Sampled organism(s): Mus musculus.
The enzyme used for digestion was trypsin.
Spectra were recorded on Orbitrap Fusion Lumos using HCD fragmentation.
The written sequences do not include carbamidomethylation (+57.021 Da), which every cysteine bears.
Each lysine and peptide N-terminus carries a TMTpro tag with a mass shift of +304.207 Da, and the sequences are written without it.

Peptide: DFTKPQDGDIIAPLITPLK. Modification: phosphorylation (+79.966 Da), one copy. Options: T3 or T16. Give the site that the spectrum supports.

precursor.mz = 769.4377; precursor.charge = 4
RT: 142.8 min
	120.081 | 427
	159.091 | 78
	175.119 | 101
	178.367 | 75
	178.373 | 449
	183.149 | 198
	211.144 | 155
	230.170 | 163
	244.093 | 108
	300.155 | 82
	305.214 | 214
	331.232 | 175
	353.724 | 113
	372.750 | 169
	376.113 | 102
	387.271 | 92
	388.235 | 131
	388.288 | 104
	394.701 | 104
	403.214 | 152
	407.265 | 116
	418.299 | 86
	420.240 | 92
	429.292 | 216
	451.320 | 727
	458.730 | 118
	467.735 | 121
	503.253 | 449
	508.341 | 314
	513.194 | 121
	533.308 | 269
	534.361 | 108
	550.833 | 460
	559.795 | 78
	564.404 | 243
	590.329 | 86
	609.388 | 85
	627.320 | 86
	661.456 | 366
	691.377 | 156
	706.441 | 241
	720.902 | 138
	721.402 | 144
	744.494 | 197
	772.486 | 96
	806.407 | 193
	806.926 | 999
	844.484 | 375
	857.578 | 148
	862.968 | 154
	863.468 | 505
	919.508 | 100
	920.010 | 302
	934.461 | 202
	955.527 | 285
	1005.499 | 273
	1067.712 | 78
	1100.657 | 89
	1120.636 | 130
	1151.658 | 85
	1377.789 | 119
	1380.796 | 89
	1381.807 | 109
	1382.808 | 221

Placement on T16 fits b4^2 at 550.833, b9^2 at 806.926 and b10^2 at 863.468; placement on T3 does not. Answer: T16 (DFTKPQDGDIIAPLIT[Phospho]PLK).

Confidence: 99%
Peak assignments:
imm F	120.081
internal PL-28	183.149
internal PL	211.144
internal QD	244.093
intact tag	305.214
y3^2	331.232
y4-98^2	372.750
b1	420.240
y5-98^2	429.292
y1	451.320
internal PQDGD	513.194
y7-98^2	534.361
b4^2	550.833
y2	564.404
y3	661.456
b7^2	720.902
b7^2 isotope	721.402
y4-98	744.494
b9^2	806.926
y5-98	857.578
b10^2	863.468
b11^2	920.010
b12^2	955.527
y7-98	1067.712
b4	1100.657